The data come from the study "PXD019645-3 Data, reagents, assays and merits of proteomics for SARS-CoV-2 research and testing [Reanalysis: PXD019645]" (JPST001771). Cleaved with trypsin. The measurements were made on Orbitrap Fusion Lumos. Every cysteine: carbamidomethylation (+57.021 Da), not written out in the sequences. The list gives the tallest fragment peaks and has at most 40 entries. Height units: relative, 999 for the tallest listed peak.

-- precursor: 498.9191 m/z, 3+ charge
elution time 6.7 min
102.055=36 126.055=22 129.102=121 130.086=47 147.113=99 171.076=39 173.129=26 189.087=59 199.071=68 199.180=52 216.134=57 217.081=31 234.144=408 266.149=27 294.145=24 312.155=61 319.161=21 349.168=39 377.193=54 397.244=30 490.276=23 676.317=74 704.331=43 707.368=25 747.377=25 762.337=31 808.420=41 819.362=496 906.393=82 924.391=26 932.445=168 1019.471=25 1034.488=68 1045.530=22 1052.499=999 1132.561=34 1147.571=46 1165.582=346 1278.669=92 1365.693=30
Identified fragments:
* 1052.499 = y9
* 234.144 = y2
* 1165.582 = y10
* 129.102 = y1-H2O
* 147.113 = y1
* 1278.669 = y11
* 676.317 = y6
* 199.071 = b2-H2O
* 1034.488 = y9-H2O
* 312.155 = b3-H2O
* 189.087 = a2
* 216.134 = y2-H2O
* 377.193 = internal-GYR
* 130.086 = y1-NH3
* 1147.571 = y10-H2O
* 349.168 = y3
* 102.055 = a1
* 217.081 = b2
* 1365.693 = y12
* 490.276 = internal-IGYR
Peptide matches:
1. ESLIGYRPTEDSK (secure)
Modified residues: none | Elemental formula: C64H103N17O24 | Monoisotopic mass: 1493.7362 Da | Intensity explained: 69% | Order not fixed by the main ion series: G5-R7, P8-E10